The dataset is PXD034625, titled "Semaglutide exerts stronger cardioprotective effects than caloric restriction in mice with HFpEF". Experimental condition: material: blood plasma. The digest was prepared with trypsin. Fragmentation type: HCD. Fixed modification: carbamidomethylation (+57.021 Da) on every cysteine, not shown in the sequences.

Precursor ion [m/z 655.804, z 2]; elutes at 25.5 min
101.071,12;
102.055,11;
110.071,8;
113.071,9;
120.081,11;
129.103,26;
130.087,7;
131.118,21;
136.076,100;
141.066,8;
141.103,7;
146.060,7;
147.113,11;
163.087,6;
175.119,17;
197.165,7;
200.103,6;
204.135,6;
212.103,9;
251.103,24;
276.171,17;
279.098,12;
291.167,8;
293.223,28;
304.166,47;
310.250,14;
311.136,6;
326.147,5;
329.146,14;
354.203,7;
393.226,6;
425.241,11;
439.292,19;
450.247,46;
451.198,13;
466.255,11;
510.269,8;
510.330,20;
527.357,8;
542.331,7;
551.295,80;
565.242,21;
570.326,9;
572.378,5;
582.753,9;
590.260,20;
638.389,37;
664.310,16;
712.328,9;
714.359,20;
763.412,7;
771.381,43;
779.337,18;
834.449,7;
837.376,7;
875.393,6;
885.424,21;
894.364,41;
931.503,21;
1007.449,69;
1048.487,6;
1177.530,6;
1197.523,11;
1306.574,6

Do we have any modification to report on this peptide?
Yes, the peptide is modified: oxidation to kynurenine on W2.

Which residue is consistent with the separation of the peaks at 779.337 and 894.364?
The spacing of 115.027 matches aspartate (D), whose residue mass is 115.027.

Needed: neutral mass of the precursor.
1309.593 Da, obtained as 2 × (m/z − 1.00728).

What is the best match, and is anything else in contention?
IW[Trp->Kynurenin]LDDVNCSGK
Assignment confidence: good, 90%

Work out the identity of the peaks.
147.113 = y1+, 204.135 = y2+, 291.167 = y3+, 451.198 = y4+, 565.242 = y5+, 664.310 = y6+, 779.337 = y7+, 894.364 = y8+, 1007.449 = y9+, 1197.523 = y10+, 304.166 = b2+, 129.103 = y1-H2O+, 130.087 = y1-NH3+, 590.260 = y10-H2O++, 276.171 = a2+, 329.146 = DVN internal

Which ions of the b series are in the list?
b2.

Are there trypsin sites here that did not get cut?
No site was missed.

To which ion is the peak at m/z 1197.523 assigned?
m/z: 1197.523 | Ion: y10+ | Description: the last 10 residues (WLDDVNCSGK), charge 1+

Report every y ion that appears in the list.
y1, y2, y3, y4, y5, y6, y7, y8, y9 and y10.